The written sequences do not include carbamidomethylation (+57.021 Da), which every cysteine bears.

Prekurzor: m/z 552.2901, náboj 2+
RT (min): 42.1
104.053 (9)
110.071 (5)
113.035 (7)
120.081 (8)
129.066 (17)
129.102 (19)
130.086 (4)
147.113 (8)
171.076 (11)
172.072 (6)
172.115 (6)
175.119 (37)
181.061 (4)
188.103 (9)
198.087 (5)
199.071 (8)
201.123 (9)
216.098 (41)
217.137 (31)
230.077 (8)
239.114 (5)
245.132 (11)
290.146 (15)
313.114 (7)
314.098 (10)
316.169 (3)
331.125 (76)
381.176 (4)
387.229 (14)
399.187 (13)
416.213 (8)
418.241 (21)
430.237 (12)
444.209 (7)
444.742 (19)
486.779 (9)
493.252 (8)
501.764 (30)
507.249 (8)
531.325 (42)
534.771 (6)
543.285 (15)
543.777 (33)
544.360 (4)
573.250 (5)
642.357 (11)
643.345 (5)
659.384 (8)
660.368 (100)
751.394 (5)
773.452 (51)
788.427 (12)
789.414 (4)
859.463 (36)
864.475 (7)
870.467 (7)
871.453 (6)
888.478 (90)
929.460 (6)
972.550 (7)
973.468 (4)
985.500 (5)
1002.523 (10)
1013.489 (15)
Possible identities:
- TNDIELKDR [fairly high]
- TNDLELKDR [very low]
These differ only by I and L, which have the same mass.
Calculated mass: 1102.5619 Da
Error: +3.4 ppm
Bond coverage: 8 of 8
Peptide ends: one end was not made by the enzyme
Stretches of unproven order: none
Fragment ions (first sequence): y1 at 175.119, a2 at 188.103, b2-H2O at 198.087, b2-NH3 at 199.071, b2 at 216.098, internal-ND at 230.077, y2 at 290.146, b3-H2O at 313.114, b3-NH3 at 314.098, b3 at 331.125, y6 2+ at 387.229, a4 at 416.213, y3 at 418.241, b4 at 444.209, y7 2+ at 444.742, y8-NH3 2+ at 493.252, y8 2+ at 501.764, y4 at 531.325, precursor-H2O 2+ at 543.285, precursor-NH3 2+ at 543.777, b5 at 573.250, y5-H2O at 642.357, y5-NH3 at 643.345, y5 at 660.368, y6 at 773.452, y7-H2O at 870.467, y7-NH3 at 871.453, y7 at 888.478, b8 at 929.460, y8-NH3 at 985.500, y8 at 1002.523

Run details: The digest was prepared with trypsin. Acquired on Orbitrap Exploris 480 with HCD.